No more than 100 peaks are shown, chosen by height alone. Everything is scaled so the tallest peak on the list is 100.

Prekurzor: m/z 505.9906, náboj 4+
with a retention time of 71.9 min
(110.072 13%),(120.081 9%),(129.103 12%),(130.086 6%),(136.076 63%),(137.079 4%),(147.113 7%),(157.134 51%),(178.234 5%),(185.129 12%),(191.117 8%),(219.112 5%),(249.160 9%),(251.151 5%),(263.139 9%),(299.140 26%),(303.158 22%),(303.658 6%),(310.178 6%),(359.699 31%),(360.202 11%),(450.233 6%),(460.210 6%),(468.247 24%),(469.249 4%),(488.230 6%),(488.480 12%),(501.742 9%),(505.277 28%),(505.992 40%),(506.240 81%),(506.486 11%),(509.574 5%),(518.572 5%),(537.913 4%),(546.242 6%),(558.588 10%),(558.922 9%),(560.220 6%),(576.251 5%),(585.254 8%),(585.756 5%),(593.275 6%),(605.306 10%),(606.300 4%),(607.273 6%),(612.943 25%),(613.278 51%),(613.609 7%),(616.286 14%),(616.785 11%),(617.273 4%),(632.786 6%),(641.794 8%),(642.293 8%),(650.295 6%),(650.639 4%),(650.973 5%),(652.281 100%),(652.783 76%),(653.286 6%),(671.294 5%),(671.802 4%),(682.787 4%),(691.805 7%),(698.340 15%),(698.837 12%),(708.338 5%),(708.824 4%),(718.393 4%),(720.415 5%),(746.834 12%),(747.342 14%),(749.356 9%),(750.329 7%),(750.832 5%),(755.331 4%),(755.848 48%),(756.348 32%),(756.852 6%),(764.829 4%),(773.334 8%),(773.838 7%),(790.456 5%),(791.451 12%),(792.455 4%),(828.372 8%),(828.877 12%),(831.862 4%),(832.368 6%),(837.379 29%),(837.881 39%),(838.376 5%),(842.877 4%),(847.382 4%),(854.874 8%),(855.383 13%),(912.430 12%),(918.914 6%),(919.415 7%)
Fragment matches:
y1 +K	147.113
y2 +Y	310.178
y4 +GT	468.247
y5 +H	605.306
y5++	303.158
y6 +I	718.393
y6++	359.699
y10++	585.254
y11++ +I	641.794
y12++ +L	698.340
y13++ +D	755.848
y14++ +Y	837.379
y14+++	558.588
y15++ +Y	918.914
y15+++	612.943
y16+++ +L	650.639
y16++++	488.230
b2 +AL	185.129
y1-H2O	129.103
y1-NH3	130.086
y4-H2O	450.233
y10-H2O++	576.251
y11-H2O++	632.786
y13-H2O++	746.834
y13-NH3++	747.342
y14-H2O++	828.372
y14-NH3++	828.877
b15-H2O++	847.382
a2	157.134
precursor++++	505.992
IH internal	251.151
Imm-H	110.072
Imm-Y	136.076
Imm-Y iso1	137.079
y5++ iso1	303.658
y6++ iso1	360.202
y4 iso1	469.249
y16++++ iso1	488.480
precursor++++ iso1	506.240
precursor++++ iso2	506.486
y14+++ iso1	558.922
y10++ iso1	585.756
y15+++ iso1	613.278
y15+++ iso2	613.609
y11++ iso1	642.293
y16+++ iso1	650.973
y12++ iso1	698.837
y13++ iso1	756.348
y13++ iso2	756.852
y14++ iso1	837.881
y14++ iso2	838.376
y15++ iso1	919.415
Top candidate: ALYYDLISNPDIHGTYK plus a calcium ion in place of two protons (+37.947 Da), site not determined (prob. 0.90)

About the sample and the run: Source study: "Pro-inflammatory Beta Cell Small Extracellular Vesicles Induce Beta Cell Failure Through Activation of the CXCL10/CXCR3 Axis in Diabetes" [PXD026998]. Source species: Mus musculus. Sample details: strain: MIN6; material: small extracellular vesicles from beta cells. Proteolysis: trypsin. MS/MS on Orbitrap Fusion Lumos, fragmentation by HCD.